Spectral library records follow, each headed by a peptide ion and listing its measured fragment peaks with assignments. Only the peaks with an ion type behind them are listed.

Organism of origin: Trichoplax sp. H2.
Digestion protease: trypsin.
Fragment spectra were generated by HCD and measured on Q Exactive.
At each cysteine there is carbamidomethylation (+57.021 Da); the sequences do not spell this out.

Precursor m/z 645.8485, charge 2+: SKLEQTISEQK
129.102 , 100 y1-H2O
216.134 , 42 b2
1075.558 , 26 y9
962.464 , 23 y8
329.219 , 21 b3
258.145 , 13 y2-NH3
275.171 , 8 y2
147.113 , 8 y1
491.245 , 8 y4
257.160 , 7 y2-H2O
198.124 , 6 b2-H2O
833.432 , 6 y7
311.206 , 6 b3-H2O
705.379 , 5 y6
130.086 , 4 y1-NH3
458.261 , 4 b4
199.106 , 4 b2-NH3
How sure: high

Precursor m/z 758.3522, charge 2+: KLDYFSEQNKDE
685.321 , 100 b11²⁺ M+1
357.213 , 83 b3
684.822 , 78 b11²⁺
391.181 , 72 y3
979.418 , 69 y8-NH3
883.417 , 65 b7
849.360 , 59 y7
339.201 , 38 b3-H2O
1274.496 , 31 y10
136.075 , 28 immonium Y
505.225 , 28 y4
749.836 , 27 precursor-NH3²⁺
667.335 , 26 b5
1125.508 , 25 b9
633.283 , 23 y5
263.087 , 23 y2
1159.473 , 22 y9
242.184 , 22 b2
996.408 , 22 y8
225.157 , 17 b2-NH3
How sure: high

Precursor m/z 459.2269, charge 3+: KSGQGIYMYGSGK
136.076 , 100 immonium Y
86.097 , 73 immonium L/I
129.102 , 48 y1-H2O
84.081 , 38 immonium K-NH3
74.061 , 17 y1²⁺
104.053 , 16 immonium M
511.250 , 16 y5
147.113 , 14 y1
348.189 , 12 y4
84.045 , 9 immonium Q-NH3
143.118 , 8 internal GI-CO
130.086 , 8 y1-NH3
204.134 , 7 y2
571.318 , 6 b6
101.071 , 5 immonium Q
642.293 , 5 y6
187.109 , 5 y2-NH3
440.223 , 5 b5-H2O
291.166 , 4 y3
101.108 , 4 a1
186.124 , 2 y2-H2O
171.113 , 2 internal GI
441.209 , 2 b5-NH3
216.134 , 2 b2
256.127 , 2 y5²⁺
How sure: high

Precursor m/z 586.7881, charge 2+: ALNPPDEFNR
86.097 , 100 immonium L/I
437.705 , 85 y7²⁺
157.133 , 61 a2
185.128 , 44 b2
777.348 , 39 y6
87.056 , 37 immonium N
228.134 , 27 internal LN
874.401 , 26 y7
389.180 , 21 y6²⁺
120.081 , 20 immonium F
175.118 , 19 y1
84.045 , 15 immonium E-H2O
299.170 , 14 b3
680.300 , 12 y5
565.272 , 11 y4
184.107 , 11 internal NP-CO
102.055 , 9 immonium E
988.446 , 5 y8
185.092 , 4 internal PD-CO
212.102 , 4 internal NP
436.232 , 4 y3
213.086 , 3 internal PD
How sure: high